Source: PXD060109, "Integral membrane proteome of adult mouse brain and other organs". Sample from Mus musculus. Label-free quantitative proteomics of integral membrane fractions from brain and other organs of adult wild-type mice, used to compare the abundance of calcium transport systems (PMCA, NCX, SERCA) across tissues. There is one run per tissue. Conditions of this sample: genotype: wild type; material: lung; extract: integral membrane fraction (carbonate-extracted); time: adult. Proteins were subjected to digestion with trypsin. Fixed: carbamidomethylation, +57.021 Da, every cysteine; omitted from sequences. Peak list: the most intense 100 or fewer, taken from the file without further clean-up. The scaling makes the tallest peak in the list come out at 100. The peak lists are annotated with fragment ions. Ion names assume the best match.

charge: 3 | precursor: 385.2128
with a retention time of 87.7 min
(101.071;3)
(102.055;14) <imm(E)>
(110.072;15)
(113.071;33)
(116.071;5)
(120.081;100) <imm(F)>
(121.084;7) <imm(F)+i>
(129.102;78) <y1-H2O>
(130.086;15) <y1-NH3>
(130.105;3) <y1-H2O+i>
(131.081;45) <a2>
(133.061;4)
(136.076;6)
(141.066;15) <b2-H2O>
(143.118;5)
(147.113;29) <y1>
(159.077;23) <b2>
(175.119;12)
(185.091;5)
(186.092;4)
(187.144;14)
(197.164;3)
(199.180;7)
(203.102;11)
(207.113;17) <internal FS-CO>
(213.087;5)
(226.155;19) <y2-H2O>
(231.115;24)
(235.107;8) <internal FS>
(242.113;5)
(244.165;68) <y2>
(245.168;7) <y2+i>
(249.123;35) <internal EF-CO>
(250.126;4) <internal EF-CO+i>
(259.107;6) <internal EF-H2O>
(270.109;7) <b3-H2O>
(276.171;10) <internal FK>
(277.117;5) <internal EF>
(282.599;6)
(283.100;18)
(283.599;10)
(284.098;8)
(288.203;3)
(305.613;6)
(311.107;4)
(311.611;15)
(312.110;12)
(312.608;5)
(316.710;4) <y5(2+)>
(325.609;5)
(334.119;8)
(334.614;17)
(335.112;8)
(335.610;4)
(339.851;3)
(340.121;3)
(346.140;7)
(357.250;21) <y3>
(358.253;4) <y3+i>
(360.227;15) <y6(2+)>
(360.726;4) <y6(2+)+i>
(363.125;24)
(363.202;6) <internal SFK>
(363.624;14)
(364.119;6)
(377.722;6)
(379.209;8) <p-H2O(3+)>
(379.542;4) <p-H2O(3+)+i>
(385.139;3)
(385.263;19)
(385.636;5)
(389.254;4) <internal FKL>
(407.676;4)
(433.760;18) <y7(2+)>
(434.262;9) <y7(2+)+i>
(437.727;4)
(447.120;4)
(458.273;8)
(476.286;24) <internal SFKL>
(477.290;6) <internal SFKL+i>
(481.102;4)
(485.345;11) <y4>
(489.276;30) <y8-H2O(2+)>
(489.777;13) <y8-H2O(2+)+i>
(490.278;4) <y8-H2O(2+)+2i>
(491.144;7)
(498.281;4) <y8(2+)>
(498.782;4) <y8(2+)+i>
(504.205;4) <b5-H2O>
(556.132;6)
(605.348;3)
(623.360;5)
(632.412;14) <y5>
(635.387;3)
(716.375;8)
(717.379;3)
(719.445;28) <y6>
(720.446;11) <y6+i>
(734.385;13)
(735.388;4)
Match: GTEFSFKLPK - near certain, 99%
Modified residues: none; Backbone bonds with an ion: 8 of 9; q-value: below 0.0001; Species: Mus musculus; Neutral mass: 1152.617 Da